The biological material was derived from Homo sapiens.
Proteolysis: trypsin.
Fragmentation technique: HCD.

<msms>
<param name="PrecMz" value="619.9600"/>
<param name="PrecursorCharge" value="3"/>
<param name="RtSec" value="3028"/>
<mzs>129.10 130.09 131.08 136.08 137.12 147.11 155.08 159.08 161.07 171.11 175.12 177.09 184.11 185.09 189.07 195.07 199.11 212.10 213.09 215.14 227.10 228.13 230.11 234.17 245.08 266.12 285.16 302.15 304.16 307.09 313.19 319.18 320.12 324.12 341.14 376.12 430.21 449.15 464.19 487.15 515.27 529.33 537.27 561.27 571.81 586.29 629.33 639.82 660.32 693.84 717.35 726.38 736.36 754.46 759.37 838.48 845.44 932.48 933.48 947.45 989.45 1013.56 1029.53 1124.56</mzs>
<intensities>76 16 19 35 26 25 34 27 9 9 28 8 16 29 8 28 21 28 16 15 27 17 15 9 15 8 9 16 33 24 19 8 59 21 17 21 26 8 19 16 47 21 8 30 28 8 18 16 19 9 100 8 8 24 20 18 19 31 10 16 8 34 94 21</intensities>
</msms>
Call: NPEMEDLPSKGVQEER
Est. probability: 99%
PTMs: none | Chemical formula: C76H124N22O30S | Mass error: +0.4 ppm | Bond coverage: 13 of 15 | Protein: Nuclear valosin-containing protein-like (NVL, O15381) | Protein positions: 500-515 | Species: Homo sapiens | Measured neutral mass: 1856.858 Da
Marked peaks: 175.12 y1, 184.11 a2, 195.07 b2-17, 212.10 b2, 285.16 int GVQ, 304.16 y2, 313.19 int PSK, 324.12 b3-17, 341.14 b3, 376.12 int MED, 515.27 y9^2, 561.27 y4, 571.81 y10^2, 629.33 y11^2, 660.32 y5, 693.84 y12^2, 717.35 y6, 759.37 y13^2, 845.44 y7, 932.48 y8, 1029.53 y9